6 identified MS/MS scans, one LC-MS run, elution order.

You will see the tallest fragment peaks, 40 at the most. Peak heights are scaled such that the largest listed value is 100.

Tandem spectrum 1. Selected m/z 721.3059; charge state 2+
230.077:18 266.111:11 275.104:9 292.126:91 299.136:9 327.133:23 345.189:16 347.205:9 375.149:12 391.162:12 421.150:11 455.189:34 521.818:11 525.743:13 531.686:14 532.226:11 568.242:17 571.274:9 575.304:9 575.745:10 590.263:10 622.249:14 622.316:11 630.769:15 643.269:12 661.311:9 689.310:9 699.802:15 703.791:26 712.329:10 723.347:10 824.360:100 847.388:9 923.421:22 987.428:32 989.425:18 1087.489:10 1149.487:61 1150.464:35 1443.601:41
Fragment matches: {"y7": 824.36, "y8 +Y": 987.43, "y9 +Y": 1150.46, "y9++": 575.75, "b2 +YQ": 292.13, "b3 +Y": 455.19, "y3-CH4SO": 345.19, "y8-CH4SO": 923.42, "y10-H2O++": 630.77, "b2-NH3": 275.10}
Candidate: YQYYTQADM[+15.9949]SR
P(correct): 0.90
Competing matches: none close
Modified residues: oxidation on M9
Precursor mass error: -0.5 ppm
Share of listed intensity explained: 44%
Species: Caulobacter vibrioides
Order not shown by the fragments: Y1-Q2, T5-R11

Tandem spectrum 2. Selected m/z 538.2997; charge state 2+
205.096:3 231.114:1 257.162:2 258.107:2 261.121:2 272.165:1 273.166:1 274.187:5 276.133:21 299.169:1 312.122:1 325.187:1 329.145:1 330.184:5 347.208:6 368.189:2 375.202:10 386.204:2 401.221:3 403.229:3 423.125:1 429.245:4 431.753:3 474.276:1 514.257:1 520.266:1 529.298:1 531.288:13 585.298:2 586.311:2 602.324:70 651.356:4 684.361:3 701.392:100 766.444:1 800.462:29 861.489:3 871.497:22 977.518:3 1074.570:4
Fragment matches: {"y2 +VR": 274.19, "y3 +E": 403.23, "y4 +Q": 531.29, "y5 +A": 602.32, "y6 +V": 701.39, "y7 +V": 800.46, "y8 +A": 871.50, "b2 +GF": 205.10, "b3 +A": 276.13, "b4 +V": 375.20, "y2-NH3": 257.16, "y3-NH3": 386.20, "y4-NH3": 514.26, "y5-NH3": 585.30, "y6-NH3": 684.36, "a4": 347.21, "int QE": 258.11, "int VAQ": 299.17, "int AQE": 329.15}
Candidate: GFAVVAQEVR
P(correct): 0.99
Competing matches: none close
Modified residues: none
Precursor mass error: +2.5 ppm
Share of listed intensity explained: 86%
Order not shown by the fragments: G1-F2, V9-R10

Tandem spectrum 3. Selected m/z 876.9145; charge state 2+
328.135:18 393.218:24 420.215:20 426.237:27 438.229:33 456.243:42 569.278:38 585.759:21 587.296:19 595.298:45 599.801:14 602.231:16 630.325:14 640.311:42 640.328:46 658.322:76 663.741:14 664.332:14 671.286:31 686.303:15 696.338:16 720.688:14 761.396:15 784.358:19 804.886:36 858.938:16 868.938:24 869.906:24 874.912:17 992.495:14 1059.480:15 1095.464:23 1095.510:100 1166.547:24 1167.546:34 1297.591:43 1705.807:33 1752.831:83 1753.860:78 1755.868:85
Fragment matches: {"y9": 1095.51, "y10 +A": 1166.55, "y11 +M": 1297.59, "y14++ +PLT": 804.89, "b5": 456.24, "b6 +M": 587.30, "b7 +A": 658.32, "b5-H2O": 438.23, "b6-H2O": 569.28, "b7-H2O": 640.31, "a7": 630.33, "p": 1752.83, "int PSQL": 426.24, "y10 iso1": 1167.55}
Candidate: SGPLTMAPSQLGMFC[+57.0215]R
P(correct): 0.90
Competing matches: none close
Modified residues: carbamidomethylation on C15
Precursor mass error: -0.7 ppm
Share of listed intensity explained: 48%
Species: Caulobacter vibrioides
Order not shown by the fragments: S1-G2, P3-T5, P8-R16

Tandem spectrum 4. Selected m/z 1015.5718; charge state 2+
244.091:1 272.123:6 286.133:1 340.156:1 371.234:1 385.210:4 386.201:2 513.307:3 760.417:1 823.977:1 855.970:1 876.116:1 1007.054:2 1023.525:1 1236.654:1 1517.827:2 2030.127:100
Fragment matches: {"y8": 760.42, "y12": 1236.65, "y15 +PAL": 1517.83, "b3 +AAE": 272.12, "b4 +L": 385.21, "b5 +K": 513.31, "p-NH3++": 1007.05, "p": 2030.13}
Candidate: AAELKPALTLDFATLTGAAR
P(correct): 0.90
Competing matches: none close
Modified residues: none
Precursor mass error: +4.1 ppm
Share of listed intensity explained: 91%
Species: Caulobacter vibrioides
Order not shown by the fragments: A1-E3, P6-L8, T9-F12, A13-R20

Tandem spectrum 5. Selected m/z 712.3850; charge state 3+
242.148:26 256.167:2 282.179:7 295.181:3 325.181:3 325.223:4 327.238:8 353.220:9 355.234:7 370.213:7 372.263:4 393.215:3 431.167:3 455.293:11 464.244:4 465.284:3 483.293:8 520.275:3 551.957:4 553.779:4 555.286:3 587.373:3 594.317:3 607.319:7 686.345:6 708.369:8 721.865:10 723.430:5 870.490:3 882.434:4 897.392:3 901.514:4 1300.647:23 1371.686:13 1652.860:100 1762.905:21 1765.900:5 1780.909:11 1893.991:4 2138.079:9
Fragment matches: {"y7": 723.43, "y8 +F": 870.49, "y12": 1300.65, "y13 +A": 1371.69, "y13++": 686.35, "y14++ +A": 721.87, "y16 +PL": 1652.86, "y17 +Q": 1780.91, "y18 +L": 1893.99, "b3 +GAL": 242.15, "b4 +L": 355.23, "b5 +Q": 483.29, "y17-H2O": 1762.91, "b5-H2O": 465.28, "a4": 327.24, "int LAA": 256.17, "int PLA": 282.18, "int PLAA": 353.22}
Candidate: GALLQPLAAPMSDFHGLIGAR
P(correct): 0.90
Competing matches: none close
Modified residues: none
Precursor mass error: -1.2 ppm
Share of listed intensity explained: 73%
Species: Caulobacter vibrioides
Order not shown by the fragments: G1-L3, P6-L7, P10-D13, H15-R21

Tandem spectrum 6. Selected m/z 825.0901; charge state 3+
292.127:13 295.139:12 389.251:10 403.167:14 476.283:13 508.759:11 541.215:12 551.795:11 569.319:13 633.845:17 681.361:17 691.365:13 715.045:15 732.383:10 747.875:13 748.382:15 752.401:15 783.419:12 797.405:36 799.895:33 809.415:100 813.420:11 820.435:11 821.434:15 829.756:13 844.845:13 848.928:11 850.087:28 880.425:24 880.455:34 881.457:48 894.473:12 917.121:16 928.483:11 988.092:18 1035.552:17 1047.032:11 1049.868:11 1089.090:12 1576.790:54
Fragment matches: {"y3 +TIR": 389.25, "y5 +YE": 681.36, "y6 +A": 752.40, "y7 +G": 809.42, "y8 +A": 880.46, "b14++": 747.88, "b15++ +V": 797.41, "b15-NH3": 1576.79, "int GAY": 292.13, "b14++ iso1": 748.38}
Candidate: SATLIHLIDATQDDVAGAYETIR
P(correct): 0.90
Competing matches: none close
Modified residues: none
Precursor mass error: -0.5 ppm
Share of listed intensity explained: 40%
Species: Caulobacter vibrioides
Order not shown by the fragments: S1-D14, Y19-E20, T21-R23

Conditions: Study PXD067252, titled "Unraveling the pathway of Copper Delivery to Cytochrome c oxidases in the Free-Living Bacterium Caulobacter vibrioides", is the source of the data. The sample originates from Caulobacter vibrioides NA1000. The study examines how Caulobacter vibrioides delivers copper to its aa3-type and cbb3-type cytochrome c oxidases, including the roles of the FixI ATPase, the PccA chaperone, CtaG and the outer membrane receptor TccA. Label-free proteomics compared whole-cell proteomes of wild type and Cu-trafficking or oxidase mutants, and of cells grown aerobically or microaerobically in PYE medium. Recorded for this sample: strain: NA1000; material: whole cells. Proteolytic enzyme: trypsin. Mass spectrometer used: timsTOF Pro.